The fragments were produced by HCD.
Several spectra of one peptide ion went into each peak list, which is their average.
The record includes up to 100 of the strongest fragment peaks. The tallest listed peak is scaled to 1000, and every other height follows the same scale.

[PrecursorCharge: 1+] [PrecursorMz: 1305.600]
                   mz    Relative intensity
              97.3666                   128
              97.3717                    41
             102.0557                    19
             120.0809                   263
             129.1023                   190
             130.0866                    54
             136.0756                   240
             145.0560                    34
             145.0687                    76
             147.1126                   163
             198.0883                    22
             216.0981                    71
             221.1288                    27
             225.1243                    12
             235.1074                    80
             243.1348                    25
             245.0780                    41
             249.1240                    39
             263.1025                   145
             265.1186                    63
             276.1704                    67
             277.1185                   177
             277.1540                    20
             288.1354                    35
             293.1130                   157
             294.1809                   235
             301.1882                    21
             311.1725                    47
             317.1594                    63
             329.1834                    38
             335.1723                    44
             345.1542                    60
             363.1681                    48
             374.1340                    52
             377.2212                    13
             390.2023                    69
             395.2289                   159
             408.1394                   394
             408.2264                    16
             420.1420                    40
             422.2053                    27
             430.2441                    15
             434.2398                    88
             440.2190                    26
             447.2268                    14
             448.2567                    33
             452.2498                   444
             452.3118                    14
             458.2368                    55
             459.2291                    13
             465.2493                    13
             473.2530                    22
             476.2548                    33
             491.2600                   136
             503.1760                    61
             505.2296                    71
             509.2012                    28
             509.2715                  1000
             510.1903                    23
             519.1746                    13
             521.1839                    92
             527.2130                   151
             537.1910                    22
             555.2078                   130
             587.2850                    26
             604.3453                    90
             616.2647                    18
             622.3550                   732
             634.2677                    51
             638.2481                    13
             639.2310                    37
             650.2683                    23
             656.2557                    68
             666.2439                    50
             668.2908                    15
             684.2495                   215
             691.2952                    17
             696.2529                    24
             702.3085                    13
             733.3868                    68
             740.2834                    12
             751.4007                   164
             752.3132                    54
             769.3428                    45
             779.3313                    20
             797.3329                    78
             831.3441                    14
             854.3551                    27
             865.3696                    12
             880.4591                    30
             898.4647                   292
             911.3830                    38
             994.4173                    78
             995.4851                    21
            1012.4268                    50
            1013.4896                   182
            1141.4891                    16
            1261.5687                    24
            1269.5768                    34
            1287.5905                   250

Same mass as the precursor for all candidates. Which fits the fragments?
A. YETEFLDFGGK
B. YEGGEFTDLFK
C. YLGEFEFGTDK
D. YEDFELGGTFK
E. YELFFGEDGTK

D, YEDFELGGTFK. Matches among the b and y ions: 4 for A, 5 for B, 2 for C, 17 for D and 3 for E.

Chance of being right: 99%
Assignments: 147.1126 (y1), 294.1809 (y2), 395.2289 (y3), 452.2498 (y4), 509.2715 (y5), 622.3550 (y6), 751.4007 (y7), 898.4647 (y8), 1013.4896 (y9), 293.1130 (b2), 408.1394 (b3), 555.2078 (b4), 684.2495 (b5), 797.3329 (b6), 854.3551 (b7), 911.3830 (b8), 1012.4268 (b9), 129.1023 (y1-H2O), 276.1704 (y2-H2O), 377.2212 (y3-H2O), 434.2398 (y4-H2O), 491.2600 (y5-H2O), 604.3453 (y6-H2O), 733.3868 (y7-H2O), 880.4591 (y8-H2O), 995.4851 (y9-H2O), 666.2439 (b5-H2O), 779.3313 (b6-H2O), 994.4173 (b9-H2O), 1141.4891 (b10-H2O), 265.1186 (a2), 527.2130 (a4), 656.2557 (a5), 769.3428 (a6), 1287.5905 (prec-H2O), 198.0883 (internal-GGT-H2O), 216.0981 (internal-GGT), 221.1288 (internal-TF-CO), 225.1243 (internal-EL-H2O), 235.1074 (internal-DF-CO), 243.1348 (internal-EL), 245.0780 (internal-ED), 249.1240 (internal-TF), 263.1025 (internal-DF), 277.1185 (internal-FE), 329.1834 (internal-LGGT), 363.1681 (internal-GGTF), 390.2023 (internal-FEL), 447.2268 (internal-FELG), 505.2296 (internal-DFEL), 521.1839 (internal-EDFE), 102.0557 (imm E), 120.0809 (imm F), 136.0756 (imm Y)